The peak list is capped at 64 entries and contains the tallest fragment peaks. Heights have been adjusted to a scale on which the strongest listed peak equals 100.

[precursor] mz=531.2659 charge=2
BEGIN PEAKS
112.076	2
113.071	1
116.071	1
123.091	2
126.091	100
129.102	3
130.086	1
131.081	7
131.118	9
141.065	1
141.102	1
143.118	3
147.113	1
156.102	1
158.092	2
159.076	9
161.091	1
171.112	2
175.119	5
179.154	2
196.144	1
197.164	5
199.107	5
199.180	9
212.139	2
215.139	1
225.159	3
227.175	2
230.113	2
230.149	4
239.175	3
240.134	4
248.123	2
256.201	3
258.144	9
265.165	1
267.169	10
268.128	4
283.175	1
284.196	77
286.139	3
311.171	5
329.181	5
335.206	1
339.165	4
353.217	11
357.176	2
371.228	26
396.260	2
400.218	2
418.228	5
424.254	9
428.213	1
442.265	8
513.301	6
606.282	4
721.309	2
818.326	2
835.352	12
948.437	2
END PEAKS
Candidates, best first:
1) IINDTNSER (0.90)
Monoisotopic mass: 1060.5149 Da
Precursor error: +2.2 ppm
Backbone bonds with an ion: 5 of 8
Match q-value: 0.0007
Neutral mass: 1060.517 Da
Order not shown by the fragments: T5-E8
Interpreted peaks:
158.09 → y1-NH3+
175.12 → y1+
199.18 → a2+
227.18 → b2+
606.28 → y5+
721.31 → y6+
818.33 → y7-NH3+
835.35 → y7+
948.44 → y8+

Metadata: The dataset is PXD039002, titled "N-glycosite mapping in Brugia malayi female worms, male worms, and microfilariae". The sample was taken from Brugia malayi. Protease for the digest: trypsin. The instrument was Q Exactive, and the fragmentation method was HCD.